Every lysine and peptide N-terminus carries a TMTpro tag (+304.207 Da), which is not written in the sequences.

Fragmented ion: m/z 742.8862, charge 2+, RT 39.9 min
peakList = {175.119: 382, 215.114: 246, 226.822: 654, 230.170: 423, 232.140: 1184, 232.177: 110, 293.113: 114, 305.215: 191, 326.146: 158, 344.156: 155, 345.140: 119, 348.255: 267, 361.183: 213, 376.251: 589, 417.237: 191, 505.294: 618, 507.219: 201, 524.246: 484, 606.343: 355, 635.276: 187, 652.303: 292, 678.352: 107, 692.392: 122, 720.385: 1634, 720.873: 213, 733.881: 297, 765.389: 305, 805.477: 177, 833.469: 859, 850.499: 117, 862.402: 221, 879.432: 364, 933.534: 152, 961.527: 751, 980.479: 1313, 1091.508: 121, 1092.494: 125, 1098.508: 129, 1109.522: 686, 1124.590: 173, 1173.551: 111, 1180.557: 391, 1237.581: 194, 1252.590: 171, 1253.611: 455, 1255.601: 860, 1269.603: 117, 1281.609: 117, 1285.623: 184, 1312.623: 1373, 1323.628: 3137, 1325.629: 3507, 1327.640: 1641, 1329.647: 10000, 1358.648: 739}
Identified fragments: 175.119 (y1), 232.140 (y2), 361.183 (y3), 524.246 (y4), 652.303 (y5), 765.389 (y6), 879.432 (y7), 980.479 (y8), 1109.522 (y9), 376.251 (b1), 505.294 (b2), 606.343 (b3), 720.385 (b4), 833.469 (b5), 961.527 (b6), 1124.590 (b7), 215.114 (y2-NH3), 344.156 (y3-NH3), 507.219 (y4-NH3), 635.276 (y5-NH3), 862.402 (y7-NH3), 1091.508 (y9-H2O), 1092.494 (y9-NH3), 348.255 (a1), 692.392 (a4), 805.477 (a5), 933.534 (a6), 733.881 (precursor-H2O 2+), 345.140 (int ETN), 305.215 (tag ion)
Suggested sequence: AETNIQYEGR (99%)
Modifications: only the fixed ones
Molecular formula: C57[13C]7H102N16[15N]2O22
Calculated monoisotopic mass: 1483.7592 Da
Explained intensity: 34%
Backbone bonds with an ion: 9 of 9
Measured neutral mass: 1483.758 Da

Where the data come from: enzyme=trypsin. These spectra were measured on Orbitrap Fusion Lumos.